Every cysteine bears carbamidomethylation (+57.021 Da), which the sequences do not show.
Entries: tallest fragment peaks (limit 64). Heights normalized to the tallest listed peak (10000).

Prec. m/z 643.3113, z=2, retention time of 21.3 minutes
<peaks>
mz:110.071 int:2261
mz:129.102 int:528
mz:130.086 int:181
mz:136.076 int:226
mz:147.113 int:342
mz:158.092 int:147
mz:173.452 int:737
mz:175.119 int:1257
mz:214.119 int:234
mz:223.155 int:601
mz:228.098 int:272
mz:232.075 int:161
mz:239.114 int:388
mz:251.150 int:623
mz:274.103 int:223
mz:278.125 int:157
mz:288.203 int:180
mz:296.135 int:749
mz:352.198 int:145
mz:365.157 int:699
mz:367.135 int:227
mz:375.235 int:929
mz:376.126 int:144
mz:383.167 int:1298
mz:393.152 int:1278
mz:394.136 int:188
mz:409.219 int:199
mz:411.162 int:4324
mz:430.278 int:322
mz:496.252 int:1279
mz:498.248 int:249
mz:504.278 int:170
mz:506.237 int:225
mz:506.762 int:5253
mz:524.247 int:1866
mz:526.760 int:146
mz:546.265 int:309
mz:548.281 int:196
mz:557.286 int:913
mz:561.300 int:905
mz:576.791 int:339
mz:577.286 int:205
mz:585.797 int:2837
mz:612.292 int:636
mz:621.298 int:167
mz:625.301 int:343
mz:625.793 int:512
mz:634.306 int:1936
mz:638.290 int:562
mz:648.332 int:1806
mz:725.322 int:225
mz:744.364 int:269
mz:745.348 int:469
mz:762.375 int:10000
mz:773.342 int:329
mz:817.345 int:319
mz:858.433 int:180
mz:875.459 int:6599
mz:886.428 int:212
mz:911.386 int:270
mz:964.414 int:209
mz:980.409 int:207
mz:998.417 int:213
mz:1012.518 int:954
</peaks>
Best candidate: DGTHINSGESIR (prob. 0.99)
Modifications: none
Calculated mass: 1284.6058 Da
Intensity explained: 88%
Backbone bonds with an ion: 11 of 11
From protein: S-methylmethionine:homocysteine methyltransferase (mmuM, A0AA86DXW5)
Location: 199-210
Species: Sulfurospirillum multivorans
Measured neutral mass: 1284.608 Da
Interpreted peaks: 110.071 immonium H; 158.092 y_1-NH3; 175.119 y_1; 223.155 int(HI-CO); 239.114 int(TH); 251.150 int(HI); 274.103 b_3; 278.125 int(GTH-H2O); 288.203 y_2; 296.135 int(GTH); 352.198 int(THI); 375.235 y_3; 383.167 a_4; 393.152 b_4-H2O; 409.219 int(GTHI); 411.162 b_4; 496.252 a_5; 498.248 y_9-NH3 2+; 504.278 y_4; 506.237 b_5-H2O; 506.762 y_9 2+; 524.247 b_5; 548.281 y_10-H2O 2+; 557.286 y_10 2+; 561.300 y_5; 576.791 y_11-H2O 2+; 577.286 y_11-NH3 2+; 585.797 y_11 2+; 634.306 prec-H2O 2+; 638.290 b_6; 648.332 y_6; 725.322 b_7; 744.364 y_7-H2O; 745.348 y_7-NH3; 762.375 y_7; 858.433 y_8-NH3; 875.459 y_8; 911.386 b_9; 980.409 b_10-H2O; 998.417 b_10; 1012.518 y_9

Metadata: The study's record names Sulfurospirillum multivorans and Sulfurospirillum cavolei NBRC 109482. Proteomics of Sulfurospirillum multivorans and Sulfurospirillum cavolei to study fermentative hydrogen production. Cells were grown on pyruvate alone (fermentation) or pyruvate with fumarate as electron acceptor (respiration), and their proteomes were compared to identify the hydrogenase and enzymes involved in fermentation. Digestion of the proteins employed trypsin. Data were collected with HCD fragmentation on Orbitrap Fusion.